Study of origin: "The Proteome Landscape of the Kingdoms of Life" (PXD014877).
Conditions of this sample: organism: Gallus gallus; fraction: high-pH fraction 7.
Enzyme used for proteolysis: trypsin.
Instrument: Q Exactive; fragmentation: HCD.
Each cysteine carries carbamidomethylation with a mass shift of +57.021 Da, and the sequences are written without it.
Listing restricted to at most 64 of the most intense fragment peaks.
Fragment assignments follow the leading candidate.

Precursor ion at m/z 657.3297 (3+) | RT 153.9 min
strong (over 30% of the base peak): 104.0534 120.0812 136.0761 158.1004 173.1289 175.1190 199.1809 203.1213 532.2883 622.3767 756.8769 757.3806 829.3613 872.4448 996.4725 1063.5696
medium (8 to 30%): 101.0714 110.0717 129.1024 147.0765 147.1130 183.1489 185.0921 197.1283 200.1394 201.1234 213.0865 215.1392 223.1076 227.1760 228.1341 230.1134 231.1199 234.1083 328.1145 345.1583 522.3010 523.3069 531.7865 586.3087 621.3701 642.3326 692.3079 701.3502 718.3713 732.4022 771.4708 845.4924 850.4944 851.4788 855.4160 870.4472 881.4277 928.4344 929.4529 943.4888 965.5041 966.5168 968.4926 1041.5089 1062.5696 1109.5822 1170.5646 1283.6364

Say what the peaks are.
175.1190 y1+ +R, 692.3079 y5+, 829.3613 y6+ +H, 928.4344 y7+ +V, 1041.5089 y8+ +L, 1170.5646 y9+ +E, 1283.6364 y10+ +L, 642.3326 y10++, 756.8769 y12++ +TQ, 870.4472 y14++ +NL, 231.1199 b2+ +MV, 345.1583 b3+ +N, 203.1213 a2+, 101.0714 Q immonium, 104.0534 M immonium, 110.0717 H immonium, 757.3806 y12++ 13C

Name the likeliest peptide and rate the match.
MVNLTQLELVHCDLER
Confidence in the match: almost certain, 99%

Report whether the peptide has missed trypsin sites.
It has none.

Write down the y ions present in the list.
y1, y5, y6, y7, y8, y9, y10, y12 and y14.

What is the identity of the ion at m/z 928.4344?
For m/z 928.4344, the assignment is y7+: the last 7 residues (VHCDLER), charge 1+.